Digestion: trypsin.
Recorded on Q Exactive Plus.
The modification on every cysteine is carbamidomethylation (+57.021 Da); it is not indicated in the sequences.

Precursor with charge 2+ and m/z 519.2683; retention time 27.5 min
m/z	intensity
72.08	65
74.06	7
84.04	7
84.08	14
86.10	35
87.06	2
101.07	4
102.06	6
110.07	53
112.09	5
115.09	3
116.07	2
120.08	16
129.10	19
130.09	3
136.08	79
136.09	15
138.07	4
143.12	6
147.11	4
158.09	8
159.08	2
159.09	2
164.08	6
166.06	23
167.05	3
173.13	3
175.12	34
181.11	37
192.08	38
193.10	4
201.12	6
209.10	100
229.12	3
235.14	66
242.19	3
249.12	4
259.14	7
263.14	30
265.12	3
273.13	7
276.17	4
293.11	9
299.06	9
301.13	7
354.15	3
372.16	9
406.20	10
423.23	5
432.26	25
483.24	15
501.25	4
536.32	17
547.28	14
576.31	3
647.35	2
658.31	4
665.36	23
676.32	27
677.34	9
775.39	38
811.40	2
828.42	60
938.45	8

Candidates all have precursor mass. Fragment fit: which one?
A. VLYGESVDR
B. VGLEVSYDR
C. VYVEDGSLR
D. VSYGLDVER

C = VYVEDGSLR. Matches (b and y ions) = 2 for A, 2 for B, 7 for C and 2 for D.

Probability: 98%
Peaks accounted for: {"175.12": "y1", "432.26": "y4", "547.28": "y5", "676.32": "y6", "775.39": "y7", "938.45": "y8", "263.14": "b2", "158.09": "y1-NH3", "658.31": "y6-H2O", "235.14": "a2", "173.13": "SL-CO internal", "201.12": "SL internal", "229.12": "VE internal", "72.08": "imm V", "84.04": "imm E-H2O", "86.10": "imm L/I", "102.06": "imm E", "112.09": "imm R-NH3", "136.08": "imm Y"}
Probable co-eluting peptide: AHYELFTR, charge 2, m/z 518.76; its peaks: b2 209.10, y2 276.17, b3 372.16, y3 423.23, y4 536.32, y5 665.36, y6 828.42